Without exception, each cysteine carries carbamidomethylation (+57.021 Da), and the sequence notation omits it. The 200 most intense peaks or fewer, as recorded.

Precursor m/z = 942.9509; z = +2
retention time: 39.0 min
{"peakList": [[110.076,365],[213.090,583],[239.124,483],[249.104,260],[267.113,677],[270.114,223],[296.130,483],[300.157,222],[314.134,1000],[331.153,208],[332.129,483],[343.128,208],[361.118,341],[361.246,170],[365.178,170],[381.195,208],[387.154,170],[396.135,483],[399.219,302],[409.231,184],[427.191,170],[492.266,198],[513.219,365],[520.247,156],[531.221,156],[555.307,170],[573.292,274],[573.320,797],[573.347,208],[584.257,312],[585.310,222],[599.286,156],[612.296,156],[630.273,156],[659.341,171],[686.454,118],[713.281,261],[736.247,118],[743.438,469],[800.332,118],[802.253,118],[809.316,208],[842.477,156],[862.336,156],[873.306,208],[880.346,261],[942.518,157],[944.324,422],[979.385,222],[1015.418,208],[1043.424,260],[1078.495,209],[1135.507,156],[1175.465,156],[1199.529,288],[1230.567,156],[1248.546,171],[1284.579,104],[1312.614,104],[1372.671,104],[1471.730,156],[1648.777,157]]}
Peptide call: HEM[Oxidation]VAECAVVGIPDTIK
Confidence: secure, 99%
Next best: none found
Elemental formula: C80H133N21O27S2; Explained intensity: 47%; Backbone bonds with an ion: 11 of 16; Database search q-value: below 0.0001; Observed mass: 1883.887 Da; Order taken from the database: H1-E2, A8-V9, P13-D14, T15-K17
Annotated peaks: 249.10 = b2-H2O | 267.11 = b2 | 300.16 = internal VAE | 314.13 = internal PDT | 361.12 = internal AEC | 361.25 = y3 | 396.14 = b3-H2O | 513.22 = b4 | 520.25 = b5-CH4SO | 555.31 = y5-H2O | 573.32 = y5 | 584.26 = b5 | 713.28 = b6 | 743.44 = y7 | 809.32 = b7-CH4SO | 842.48 = y8 | 873.31 = b7 | 1043.42 = b9 | 1078.50 = b10-CH4SO | 1135.51 = b11-CH4SO | 1199.53 = b11 | 1312.61 = b12 | 1372.67 = y13 | 1471.73 = y14

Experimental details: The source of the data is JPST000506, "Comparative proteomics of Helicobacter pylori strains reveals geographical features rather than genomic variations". Protease used: trypsin.